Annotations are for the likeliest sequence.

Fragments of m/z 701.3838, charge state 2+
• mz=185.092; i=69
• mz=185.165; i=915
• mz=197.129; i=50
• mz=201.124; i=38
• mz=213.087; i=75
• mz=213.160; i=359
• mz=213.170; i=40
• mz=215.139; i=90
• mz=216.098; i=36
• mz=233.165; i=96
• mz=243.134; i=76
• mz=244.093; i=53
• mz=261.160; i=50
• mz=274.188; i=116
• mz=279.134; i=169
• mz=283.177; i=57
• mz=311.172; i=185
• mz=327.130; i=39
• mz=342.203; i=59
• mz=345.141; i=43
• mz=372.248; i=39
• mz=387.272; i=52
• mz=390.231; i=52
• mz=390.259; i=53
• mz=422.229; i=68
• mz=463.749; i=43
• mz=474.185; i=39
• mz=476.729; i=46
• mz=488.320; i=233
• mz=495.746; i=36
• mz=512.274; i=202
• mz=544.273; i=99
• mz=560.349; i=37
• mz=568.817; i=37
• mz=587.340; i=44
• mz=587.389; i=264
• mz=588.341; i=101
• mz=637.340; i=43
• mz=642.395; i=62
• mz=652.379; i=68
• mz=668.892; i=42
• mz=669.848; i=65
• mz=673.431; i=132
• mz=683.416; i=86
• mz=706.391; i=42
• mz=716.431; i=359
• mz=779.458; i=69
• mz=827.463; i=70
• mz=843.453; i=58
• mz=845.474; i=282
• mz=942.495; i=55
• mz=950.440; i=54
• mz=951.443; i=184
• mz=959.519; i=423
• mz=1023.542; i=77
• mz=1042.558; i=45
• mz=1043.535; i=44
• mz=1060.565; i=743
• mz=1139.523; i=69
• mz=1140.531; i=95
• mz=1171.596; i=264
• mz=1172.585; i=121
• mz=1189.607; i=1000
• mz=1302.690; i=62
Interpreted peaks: y2 (274.188), y3 (387.272), y4 (488.320), y5 (587.389), y6 (716.431), y7 (845.474), y8 (959.519), y9 (1060.565), y10 (1189.607), y11 (1302.690), b2 (213.160), b3 (342.203), y7-H2O (827.463), y8-NH3 (942.495), y9-H2O (1042.558), y9-NH3 (1043.535), y10-H2O (1171.596), y10-NH3 (1172.585), a2 (185.165), TI-H2O internal (197.129), VT internal (201.124), TI internal (215.139), TN internal (216.098), IE internal (243.134), NE internal (244.093), ETN-H2O internal (327.130), ETN internal (345.141), ETNE internal (474.185)
Candidates, best first:
1. VIETNEEVTIVR	99%
PTMs: none | Precursor mass error: +1.4 ppm | Intensity explained: 68% | Protein: Acetate kinase (ackA, Q8KC99) | Taxon: Chlorobaculum tepidum | Order taken from the database: V11-R12

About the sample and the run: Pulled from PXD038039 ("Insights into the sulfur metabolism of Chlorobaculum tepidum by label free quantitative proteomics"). The sample was taken from Chlorobaculum tepidum TLS. Digestion enzyme: trypsin. Fragmentation used: HCD.